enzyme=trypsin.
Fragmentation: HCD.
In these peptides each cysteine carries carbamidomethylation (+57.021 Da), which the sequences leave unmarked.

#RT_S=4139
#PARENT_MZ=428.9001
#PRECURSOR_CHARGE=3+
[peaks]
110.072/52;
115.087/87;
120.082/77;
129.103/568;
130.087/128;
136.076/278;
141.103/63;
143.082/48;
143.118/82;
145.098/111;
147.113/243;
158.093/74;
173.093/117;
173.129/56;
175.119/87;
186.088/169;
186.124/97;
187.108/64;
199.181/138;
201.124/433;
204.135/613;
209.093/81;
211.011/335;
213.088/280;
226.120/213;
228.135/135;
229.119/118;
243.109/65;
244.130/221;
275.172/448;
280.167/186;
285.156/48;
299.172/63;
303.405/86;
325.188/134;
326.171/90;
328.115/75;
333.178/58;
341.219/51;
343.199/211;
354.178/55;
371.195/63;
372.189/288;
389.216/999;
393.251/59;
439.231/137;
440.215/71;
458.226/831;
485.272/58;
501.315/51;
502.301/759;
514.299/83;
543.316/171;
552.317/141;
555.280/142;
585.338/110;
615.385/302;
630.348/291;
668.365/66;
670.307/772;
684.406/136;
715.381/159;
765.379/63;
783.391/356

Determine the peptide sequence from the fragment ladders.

The neutral mass is 1283.678 Da for the 3+ precursor at m/z 428.9001.

y series, C-terminal end first, starting from the mass of water plus a proton (19.018):
y1 147.113: +128.095 = K
y2 204.135: +57.022 = G
y3 275.172: +71.037 = A
y4 389.216: +114.044 = N
y5 502.301: +113.085 = L/I
y6 615.385: +113.084 = L/I
From the end of the y ladder to the whole peptide (MH+): 669.30 = residues not identified by this step

b-ion ladder, read starting at the N-terminus, from a single proton (1.007):
b2 244.130: +243.123 = perhaps D + K, or R + S (order unknown)
b3 343.199: +99.069 = V
b4 458.226: +115.027 = D
b5 555.280: +97.054 = P
b6 670.307: +115.027 = D
b7 783.391: +113.084 = L/I

Sequence with mass gaps: (243.123 Da)VDPDLLNAGK. L is written for L/I.

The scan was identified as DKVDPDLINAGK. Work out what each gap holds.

- DK: calculated 243.122, observed 243.123
Peptide mass: 1283.672 Da (calculated).

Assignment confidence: almost certain, 99%
Fragment ions: [(147.113, "y1 +K"), (204.135, "y2 +G"), (275.172, "y3 +A"), (389.216, "y4 +N"), (502.301, "y5 +I"), (615.385, "y6 +L"), (585.338, "y11++"), (244.130, "b2 +DK"), (343.199, "b3 +V"), (458.226, "b4 +D"), (555.280, "b5 +P"), (670.307, "b6 +D"), (783.391, "b7 +L"), (129.103, "y1-H2O"), (130.087, "y1-NH3"), (186.124, "y2-H2O"), (187.108, "y2-NH3"), (372.189, "y4-NH3"), (485.272, "y5-NH3"), (226.120, "b2-H2O"), (325.188, "b3-H2O"), (326.171, "b3-NH3"), (440.215, "b4-H2O"), (765.379, "b7-H2O"), (158.093, "internal NA-CO"), (186.088, "internal NA"), (201.124, "internal DL-CO"), (213.088, "internal DP"), (228.135, "internal IN"), (229.119, "internal DL"), (243.109, "internal NAG"), (299.172, "internal INA"), (328.115, "internal DPD"), (341.219, "internal LIN")]